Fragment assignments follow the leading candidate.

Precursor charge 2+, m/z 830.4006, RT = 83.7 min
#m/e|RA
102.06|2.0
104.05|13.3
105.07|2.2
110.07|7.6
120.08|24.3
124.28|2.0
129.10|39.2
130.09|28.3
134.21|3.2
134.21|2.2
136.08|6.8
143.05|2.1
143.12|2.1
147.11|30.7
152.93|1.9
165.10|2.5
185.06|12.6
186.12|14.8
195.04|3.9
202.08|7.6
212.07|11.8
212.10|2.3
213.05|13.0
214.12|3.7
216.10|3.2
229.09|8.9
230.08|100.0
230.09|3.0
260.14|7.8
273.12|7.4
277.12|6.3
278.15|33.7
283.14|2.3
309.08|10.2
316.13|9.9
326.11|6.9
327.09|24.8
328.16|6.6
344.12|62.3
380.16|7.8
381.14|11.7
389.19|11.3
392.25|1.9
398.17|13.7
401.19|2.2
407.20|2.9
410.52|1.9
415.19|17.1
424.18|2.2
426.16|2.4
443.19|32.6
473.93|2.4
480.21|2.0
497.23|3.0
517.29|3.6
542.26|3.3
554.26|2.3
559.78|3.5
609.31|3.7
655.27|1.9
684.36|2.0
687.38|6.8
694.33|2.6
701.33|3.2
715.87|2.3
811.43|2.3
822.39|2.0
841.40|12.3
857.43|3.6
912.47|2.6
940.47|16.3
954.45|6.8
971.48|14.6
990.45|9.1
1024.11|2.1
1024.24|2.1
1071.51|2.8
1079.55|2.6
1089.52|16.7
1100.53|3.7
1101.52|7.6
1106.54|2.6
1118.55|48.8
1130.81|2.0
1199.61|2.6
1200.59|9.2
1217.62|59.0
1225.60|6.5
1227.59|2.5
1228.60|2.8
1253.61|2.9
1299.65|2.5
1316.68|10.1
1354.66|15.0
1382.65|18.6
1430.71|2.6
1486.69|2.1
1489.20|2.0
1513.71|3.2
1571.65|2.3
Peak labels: y1 = 147.11 | y2 = 278.15 | y3 = 407.20 | y4 = 554.26 | y5 = 701.33 | y6 = 857.43 | y7 = 971.48 | y8 = 1118.55 | y8^2 = 559.78 | y9 = 1217.62 | y9^2 = 609.31 | y10 = 1316.68 | y11^2 = 715.87 | b2 = 230.08 | b3 = 344.12 | b4 = 443.19 | b5 = 542.26 | b9 = 1106.54 | b10 = 1253.61 | b11 = 1382.65 | y1-H2O = 129.10 | y1-NH3 = 130.09 | y2-H2O = 260.14 | y3-H2O = 389.19 | y7-NH3 = 954.45 | y8-H2O = 1100.53 | y8-NH3 = 1101.52 | y9-H2O = 1199.61 | y9-NH3 = 1200.59 | y10-NH3 = 1299.65 | b2-H2O = 212.07 | b2-NH3 = 213.05 | b3-H2O = 326.11 | b3-NH3 = 327.09 | b4-NH3 = 426.16 | b9-NH3 = 1089.52 | a2 = 202.08 | a3 = 316.13 | a4 = 415.19 | a11 = 1354.66 | internal NV-CO = 186.12 | internal NV = 214.12 | internal NN = 229.09 | internal FE = 277.12 | internal NNV = 328.16 | internal FFE = 424.18 | internal VFNR = 517.29 | imm. E = 102.06 | imm. M = 104.05 | imm. F = 120.08
Best candidate: DNNVVFNRFFEMK (99%)
PTMs: none
Monoisotopic mass: 1658.7875 Da
Share of listed intensity explained: 78%
Bonds covered: 11 of 12
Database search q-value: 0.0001
Protein: Mitochondrial import inner membrane translocase subunit TIM44 (Timm44, O35857)
Residues: 250-262
Organism: Mus musculus
Neutral mass: 1658.787 Da

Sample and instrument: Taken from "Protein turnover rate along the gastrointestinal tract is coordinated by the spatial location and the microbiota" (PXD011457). The sample derives from Mus musculus. Experimental condition: fraction: SAX fraction pH 3. The enzyme used for digestion was trypsin. These are HCD spectra.